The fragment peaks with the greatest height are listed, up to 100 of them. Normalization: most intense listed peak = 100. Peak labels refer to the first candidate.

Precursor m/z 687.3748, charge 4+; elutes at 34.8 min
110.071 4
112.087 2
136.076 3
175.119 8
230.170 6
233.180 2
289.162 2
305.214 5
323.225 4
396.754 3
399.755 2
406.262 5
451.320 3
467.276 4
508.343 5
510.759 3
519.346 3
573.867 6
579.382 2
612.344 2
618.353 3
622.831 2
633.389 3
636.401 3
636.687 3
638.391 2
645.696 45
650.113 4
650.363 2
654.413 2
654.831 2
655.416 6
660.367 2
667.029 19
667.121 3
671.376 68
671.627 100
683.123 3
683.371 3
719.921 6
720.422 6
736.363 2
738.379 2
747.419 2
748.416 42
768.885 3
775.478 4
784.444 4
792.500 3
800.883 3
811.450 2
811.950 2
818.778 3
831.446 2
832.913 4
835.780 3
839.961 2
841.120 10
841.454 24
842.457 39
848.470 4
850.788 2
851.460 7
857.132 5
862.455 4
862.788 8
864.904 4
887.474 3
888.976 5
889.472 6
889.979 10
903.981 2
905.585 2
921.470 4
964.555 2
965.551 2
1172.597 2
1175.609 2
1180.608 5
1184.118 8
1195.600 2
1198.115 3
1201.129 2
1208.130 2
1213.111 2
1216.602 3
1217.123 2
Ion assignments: 671.627 (parent-CH4SO 4+ M+1) | 671.376 (parent-CH4SO 4+) | 748.416 (b4) | 667.029 (y13 3+) | 175.119 (y1) | 720.422 (a4) | 719.921 (y9 2+) | 573.867 (y7 2+) | 305.214 (whole tag) | 406.262 (b1) | 848.470 (y11 2+) | 864.904 (b11 2+) | 775.478 (y4-NH3) | 784.444 (y10 2+) | 792.500 (y4) | 683.123 (parent-NH3 4+) | 396.754 (y4 2+) | 800.883 (b10 2+) | 633.389 (b3) | 136.076 (Y immonium) | 683.371 (parent-NH3 4+ M+1) | 519.346 (b2) | 905.585 (y5) | 736.363 (b9 2+) | 654.831 (b8 2+) | 112.087 (R-NH3 immonium) | 839.961 (y11-NH3 2+) | 638.391 (y8 2+) | 289.162 (y2)
Interpretation: (tmtpro)-TLNDM(ox)RQEYEQLIAK(tmtpro)NR (99%)
Precursor error: -1.0 ppm
Intensity explained: 51%
Bonds covered: 14 of 16
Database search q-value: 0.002
Species: Homo sapiens
Measured neutral mass: 2745.470 Da

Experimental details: organism=Mus musculus. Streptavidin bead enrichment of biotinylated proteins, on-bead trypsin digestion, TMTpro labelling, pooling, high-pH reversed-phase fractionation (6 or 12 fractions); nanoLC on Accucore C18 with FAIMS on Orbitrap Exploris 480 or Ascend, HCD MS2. Experimental condition: extract: streptavidin-enriched biotinylated proteins; fraction: fraction 6. The digesting enzyme was trypsin. Fragmentation was done with HCD.